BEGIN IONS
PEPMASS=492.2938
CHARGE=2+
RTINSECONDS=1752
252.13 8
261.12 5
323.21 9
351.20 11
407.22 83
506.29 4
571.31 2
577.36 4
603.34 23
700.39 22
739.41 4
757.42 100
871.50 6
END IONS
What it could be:
- LIGPPVPYK - 0.99
Precursor mass error: -12.3 ppm | Intensity explained: 87% | Cleavages seen: 5 of 8 | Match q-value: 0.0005 | Protein match: Laccase BP76 (A0A0S3AND7) | Residues: 265-273 | Termini: one end was not made by the enzyme
Fragment annotation: y3 = 407.22, y4 = 506.29, y5 = 603.34, y6 = 700.39, y7 = 757.42, b6 = 577.36, internal GPP = 252.13

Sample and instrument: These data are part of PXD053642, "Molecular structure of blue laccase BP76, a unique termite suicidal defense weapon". This sample is of Neocapritermes taracua origin. Digestion protease: trypsin. MS instrument: timsTOF SCP.